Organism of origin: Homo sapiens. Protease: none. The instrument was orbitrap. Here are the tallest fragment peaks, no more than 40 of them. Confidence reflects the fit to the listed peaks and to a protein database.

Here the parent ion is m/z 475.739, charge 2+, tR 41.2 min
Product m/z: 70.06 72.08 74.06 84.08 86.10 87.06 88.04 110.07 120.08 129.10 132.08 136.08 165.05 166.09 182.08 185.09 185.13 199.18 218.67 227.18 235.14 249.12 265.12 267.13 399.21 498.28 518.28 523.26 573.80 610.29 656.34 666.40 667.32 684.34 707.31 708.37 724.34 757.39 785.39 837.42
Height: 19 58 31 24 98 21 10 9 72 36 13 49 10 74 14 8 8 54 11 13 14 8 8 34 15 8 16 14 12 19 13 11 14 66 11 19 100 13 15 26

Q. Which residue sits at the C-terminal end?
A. Phenylalanine, i.e. F.

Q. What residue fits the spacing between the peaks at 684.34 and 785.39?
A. With a residue mass of 101.05, threonine (T) matches the gap of 101.05.

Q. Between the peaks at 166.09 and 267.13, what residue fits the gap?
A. Measured gap 101.04 versus residue mass 101.05: a match to threonine (T).

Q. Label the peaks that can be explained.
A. y1 +F (166.09); y2 +T (267.13); y6 (708.37); b3 +NQR (399.21); b4 +V (498.28); b6 +GE (684.34); b7 +T (785.39); y2-H2O (249.12); b6-NH3 (667.32); a1 (87.06); a6 (656.34); a7 (757.39); immonium V (72.08); immonium T (74.06); immonium F (120.08)

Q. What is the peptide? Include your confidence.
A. NQRVGETF
Confidence: 99%